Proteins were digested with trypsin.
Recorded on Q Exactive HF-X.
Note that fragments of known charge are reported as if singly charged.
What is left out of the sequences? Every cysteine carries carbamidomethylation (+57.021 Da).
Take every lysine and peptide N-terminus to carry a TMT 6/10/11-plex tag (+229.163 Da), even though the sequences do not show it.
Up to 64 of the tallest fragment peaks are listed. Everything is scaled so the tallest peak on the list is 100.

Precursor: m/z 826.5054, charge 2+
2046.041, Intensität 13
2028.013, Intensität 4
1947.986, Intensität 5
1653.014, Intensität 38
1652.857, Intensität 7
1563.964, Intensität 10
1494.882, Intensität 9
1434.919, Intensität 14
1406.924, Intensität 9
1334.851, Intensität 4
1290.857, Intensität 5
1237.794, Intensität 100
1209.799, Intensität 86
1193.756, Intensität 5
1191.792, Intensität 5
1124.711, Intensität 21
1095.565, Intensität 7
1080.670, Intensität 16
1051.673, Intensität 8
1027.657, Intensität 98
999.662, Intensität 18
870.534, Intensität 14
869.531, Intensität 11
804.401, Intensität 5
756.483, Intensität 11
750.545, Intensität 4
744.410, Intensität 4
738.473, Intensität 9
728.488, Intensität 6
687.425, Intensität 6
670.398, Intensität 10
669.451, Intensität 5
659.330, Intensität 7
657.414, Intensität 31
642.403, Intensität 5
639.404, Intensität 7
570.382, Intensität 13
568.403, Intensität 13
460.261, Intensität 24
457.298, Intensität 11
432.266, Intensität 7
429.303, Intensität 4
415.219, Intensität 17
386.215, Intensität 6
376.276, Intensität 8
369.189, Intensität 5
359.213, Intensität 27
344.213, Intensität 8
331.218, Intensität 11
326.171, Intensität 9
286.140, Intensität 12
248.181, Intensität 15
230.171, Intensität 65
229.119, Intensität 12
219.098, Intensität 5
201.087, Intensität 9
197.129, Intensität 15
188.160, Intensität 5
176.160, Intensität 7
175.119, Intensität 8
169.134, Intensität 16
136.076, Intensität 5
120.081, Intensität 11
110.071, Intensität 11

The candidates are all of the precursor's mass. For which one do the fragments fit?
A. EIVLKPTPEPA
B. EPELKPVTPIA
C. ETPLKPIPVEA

C. b and y ions matched: 1 for A, 1 for B and 9 for C.

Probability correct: 0.99
Peaks accounted for: 201.087 -> y2-H2O, 219.098 -> y2, 230.171 -> whole tag, 326.171 -> int(PVE), 331.218 -> a1, 359.213 -> b1, 415.219 -> y4, 432.266 -> a2, 460.261 -> b2, 568.403 -> int(PLK), 642.403 -> a4, 669.451 -> int(TPLK), 670.398 -> b4, 999.662 -> a5, 1027.657 -> b5, 1124.711 -> b6, 1209.799 -> a7, 1237.794 -> b7, 1334.851 -> b8